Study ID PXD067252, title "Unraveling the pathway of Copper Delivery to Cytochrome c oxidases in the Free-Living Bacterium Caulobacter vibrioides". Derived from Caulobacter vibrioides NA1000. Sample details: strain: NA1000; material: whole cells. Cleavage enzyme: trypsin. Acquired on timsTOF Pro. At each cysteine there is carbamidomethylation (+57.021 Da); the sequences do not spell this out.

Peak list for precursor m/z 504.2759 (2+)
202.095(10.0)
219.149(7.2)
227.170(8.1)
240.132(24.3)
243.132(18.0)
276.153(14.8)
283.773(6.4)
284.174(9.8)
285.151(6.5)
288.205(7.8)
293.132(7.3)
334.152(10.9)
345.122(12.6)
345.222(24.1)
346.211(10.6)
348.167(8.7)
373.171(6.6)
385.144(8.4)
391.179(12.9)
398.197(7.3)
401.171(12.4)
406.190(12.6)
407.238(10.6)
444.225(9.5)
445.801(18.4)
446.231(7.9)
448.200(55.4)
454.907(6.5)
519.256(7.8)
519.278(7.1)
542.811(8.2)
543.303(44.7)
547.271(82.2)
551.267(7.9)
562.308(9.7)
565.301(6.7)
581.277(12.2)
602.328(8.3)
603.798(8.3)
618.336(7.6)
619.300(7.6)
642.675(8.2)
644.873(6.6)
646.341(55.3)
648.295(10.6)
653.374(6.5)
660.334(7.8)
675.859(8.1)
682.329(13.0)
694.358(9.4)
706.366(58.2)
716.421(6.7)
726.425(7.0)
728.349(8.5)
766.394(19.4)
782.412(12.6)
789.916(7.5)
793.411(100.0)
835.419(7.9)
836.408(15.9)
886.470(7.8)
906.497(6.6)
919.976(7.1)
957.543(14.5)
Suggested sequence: TLFVVGDEK
Chance of being right: 99%
Modifications: none | Formula: C46H74N10O15 | Monoisotopic mass: 1006.5335 Da | Error: +3.7 ppm | Share of listed intensity explained: 35% | Protein: DNA 3'-5' helicase (addA, A0A0H3CCR6) | Location: 435-443 | Observed mass: 1006.537 Da | Order not shown by the fragments: E8-K9
Peaks accounted for: 276.153 y2, 346.211 FVV internal, 373.171 y3-18, 391.179 y3, 448.200 y4, 547.271 y5, 646.341 y6, 793.411 y7, 906.497 y8